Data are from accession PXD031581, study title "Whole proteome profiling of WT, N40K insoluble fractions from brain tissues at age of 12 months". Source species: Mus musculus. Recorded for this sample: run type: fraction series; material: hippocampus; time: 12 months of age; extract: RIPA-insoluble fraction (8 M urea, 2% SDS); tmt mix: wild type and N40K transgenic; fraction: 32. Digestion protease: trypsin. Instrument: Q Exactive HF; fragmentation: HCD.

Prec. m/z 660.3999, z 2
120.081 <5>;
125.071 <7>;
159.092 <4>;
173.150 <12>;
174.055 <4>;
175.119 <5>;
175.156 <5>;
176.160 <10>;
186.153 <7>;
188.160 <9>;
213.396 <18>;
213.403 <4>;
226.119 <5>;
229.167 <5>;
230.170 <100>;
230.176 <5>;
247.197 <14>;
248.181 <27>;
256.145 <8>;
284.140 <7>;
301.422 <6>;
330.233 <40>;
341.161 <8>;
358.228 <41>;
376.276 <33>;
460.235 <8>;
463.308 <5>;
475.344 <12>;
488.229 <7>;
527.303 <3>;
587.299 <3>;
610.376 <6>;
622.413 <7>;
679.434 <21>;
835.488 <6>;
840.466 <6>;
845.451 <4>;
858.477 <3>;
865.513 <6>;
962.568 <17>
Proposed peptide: [+229.1629]-QPWGFVK[+229.1629]
P(correct): 0.99
Not ruled out: none found
Mass error: +3.7 ppm | Share of listed intensity explained: 62% | Backbone bonds with an ion: 6 of 6 | Source protein: Protein Aster-B (Gramd1b, Q80TI0)
Ion assignments: [(376.276, "y1"), (475.344, "y2"), (622.413, "y3"), (679.434, "y4"), (865.513, "y5"), (962.568, "y6"), (358.228, "b1"), (845.451, "b5"), (330.233, "a1"), (341.161, "int(PWG)"), (488.229, "int(PWGF)"), (587.299, "int(PWGFV)"), (120.081, "imm F"), (159.092, "imm W"), (230.170, "cleaved tag")]